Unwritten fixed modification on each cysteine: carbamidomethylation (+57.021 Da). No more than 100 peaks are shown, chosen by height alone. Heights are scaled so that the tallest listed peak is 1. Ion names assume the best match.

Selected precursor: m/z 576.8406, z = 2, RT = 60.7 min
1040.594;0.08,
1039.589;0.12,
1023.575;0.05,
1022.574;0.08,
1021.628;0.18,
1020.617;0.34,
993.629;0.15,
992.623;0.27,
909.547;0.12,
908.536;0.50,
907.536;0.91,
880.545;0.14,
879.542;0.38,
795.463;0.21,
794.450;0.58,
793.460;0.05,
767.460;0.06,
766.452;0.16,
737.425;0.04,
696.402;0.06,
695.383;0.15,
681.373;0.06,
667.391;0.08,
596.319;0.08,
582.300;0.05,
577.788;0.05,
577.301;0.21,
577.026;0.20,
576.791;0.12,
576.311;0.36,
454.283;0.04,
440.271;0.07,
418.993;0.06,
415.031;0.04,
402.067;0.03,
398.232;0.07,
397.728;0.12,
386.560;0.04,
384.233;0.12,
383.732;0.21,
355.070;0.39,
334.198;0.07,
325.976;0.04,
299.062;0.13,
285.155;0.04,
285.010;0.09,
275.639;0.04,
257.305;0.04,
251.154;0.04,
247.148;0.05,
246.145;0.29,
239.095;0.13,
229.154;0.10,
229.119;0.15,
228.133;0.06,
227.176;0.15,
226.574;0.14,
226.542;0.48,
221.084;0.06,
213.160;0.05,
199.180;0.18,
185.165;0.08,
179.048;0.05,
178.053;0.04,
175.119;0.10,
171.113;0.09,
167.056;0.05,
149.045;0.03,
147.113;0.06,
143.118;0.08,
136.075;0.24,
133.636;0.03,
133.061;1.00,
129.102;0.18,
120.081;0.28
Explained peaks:
m/z 133.061: y1
m/z 246.145: y2
m/z 1039.589: y10
m/z 171.113: b2
m/z 228.133: b3
m/z 596.319: b6
m/z 695.383: b7
m/z 794.450: b8
m/z 397.728: b8^2
m/z 907.536: b9
m/z 1020.617: b10
m/z 229.119: y2-NH3
m/z 1022.574: y10-NH3
m/z 143.118: a2
m/z 667.391: a7
m/z 766.452: a8
m/z 879.542: a9
m/z 992.623: a10
m/z 185.165: int(VL-CO)
m/z 199.180: int(LL-CO)
m/z 213.160: int(VL)
m/z 227.176: int(LL)
m/z 247.148: y2 isotope
m/z 398.232: b8^2 isotope
m/z 767.460: a8 isotope
m/z 880.545: a9 isotope
m/z 908.536: b9 isotope
m/z 993.629: a10 isotope
m/z 1021.628: b10 isotope
m/z 1023.575: y10-NH3 isotope
m/z 1040.594: y10 isotope
Match: LGGPDRVVLLN
Assignment confidence: very strong, 99%
Mass error: +0.3 ppm | Bonds covered: 8 of 10 | Source protein: PLP-dependent aminotransferase family protein (CBS1_01045, A0ABX5QUP2) | Protein positions: 232-242 | Organism: Fervidobacterium changbaicum | Neutral mass: 1151.667 Da | Termini: one end was not made by the enzyme

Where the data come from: This one is from Fervidobacterium changbaicum. Conditions of this sample: strain: CBS-1; genome: CP026721. Digestion protease: trypsin. Measurements were performed with Orbitrap Exploris 480 as the instrument.